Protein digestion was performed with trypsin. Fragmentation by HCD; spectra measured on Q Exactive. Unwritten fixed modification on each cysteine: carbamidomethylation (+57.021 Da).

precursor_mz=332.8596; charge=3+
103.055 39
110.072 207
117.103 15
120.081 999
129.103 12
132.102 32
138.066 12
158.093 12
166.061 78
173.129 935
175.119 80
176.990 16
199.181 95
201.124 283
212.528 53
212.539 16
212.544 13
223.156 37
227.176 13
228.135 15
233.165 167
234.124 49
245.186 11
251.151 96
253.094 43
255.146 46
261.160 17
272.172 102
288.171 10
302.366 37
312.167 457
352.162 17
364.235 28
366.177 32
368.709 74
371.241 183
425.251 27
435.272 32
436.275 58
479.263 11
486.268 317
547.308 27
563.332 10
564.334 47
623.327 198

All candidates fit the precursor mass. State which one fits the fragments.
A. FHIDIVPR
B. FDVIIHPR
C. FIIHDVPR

It is C, FIIHDVPR. Count of matched b and y ions: 4 for A, 3 for B and 9 for C.

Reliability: 99%
Ions assigned:
- 175.119: y_1
- 272.172: y_2
- 371.241: y_3
- 486.268: y_4
- 623.327: y_5
- 312.167: y_5(2+)
- 368.709: y_6(2+)
- 425.251: y_7(2+)
- 261.160: b_2
- 158.093: y_1-17
- 255.146: y_2-17
- 233.165: a_2
- 199.181: int(II-28)
- 223.156: int(IH-28)
- 227.176: int(II)
- 251.151: int(IH)
- 253.094: int(HD)
- 352.162: int(HDV)
- 364.235: int(IIH)
- 366.177: int(IHD)
- 479.263: int(IIHD)
- 110.072: Imm-H
- 120.081: Imm-F